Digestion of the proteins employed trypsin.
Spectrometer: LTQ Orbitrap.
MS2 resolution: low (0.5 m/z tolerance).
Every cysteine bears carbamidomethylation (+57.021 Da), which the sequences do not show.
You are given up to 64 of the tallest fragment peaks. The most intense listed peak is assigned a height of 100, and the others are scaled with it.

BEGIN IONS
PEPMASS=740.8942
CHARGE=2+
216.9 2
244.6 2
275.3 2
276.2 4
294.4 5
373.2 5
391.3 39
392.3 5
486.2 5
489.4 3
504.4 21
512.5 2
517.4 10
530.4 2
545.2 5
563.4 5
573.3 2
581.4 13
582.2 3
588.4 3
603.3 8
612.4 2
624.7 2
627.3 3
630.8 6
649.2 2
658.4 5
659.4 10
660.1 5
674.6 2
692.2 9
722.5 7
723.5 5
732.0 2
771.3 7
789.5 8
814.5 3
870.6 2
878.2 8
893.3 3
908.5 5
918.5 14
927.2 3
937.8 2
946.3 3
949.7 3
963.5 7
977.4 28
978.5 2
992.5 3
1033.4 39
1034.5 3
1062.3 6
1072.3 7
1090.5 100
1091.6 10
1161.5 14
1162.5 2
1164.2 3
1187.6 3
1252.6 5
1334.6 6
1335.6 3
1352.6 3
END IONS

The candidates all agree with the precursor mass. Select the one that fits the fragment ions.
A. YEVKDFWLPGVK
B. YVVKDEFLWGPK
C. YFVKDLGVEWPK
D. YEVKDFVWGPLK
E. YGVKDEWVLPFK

YGVKDEWVLPFK, listed as E.

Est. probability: 0.99
Explained peaks: 1090.5 b(9); 391.3 y(3); 1033.4 y(8); 977.4 b(8); 504.4 y(4); 918.5 y(7); 1161.5 y(9); 581.4 y(9)++; 517.4 y(8)++; 659.4 y(11)++; 1091.6 b(9) isotope; 692.2 b(6); 878.2 b(7); 603.3 y(5); 789.5 y(6); 1334.6 b(11); 630.8 y(10)++; 486.2 y(4)-H2O; 392.3 y(3) isotope; 373.2 y(3)-H2O; 563.4 b(5); 545.2 b(5)-H2O; 1335.6 b(11) isotope; 1034.5 y(8) isotope; 1187.6 b(10); 1162.5 y(9) isotope; 978.5 b(8) isotope; 732.0 p-H2O++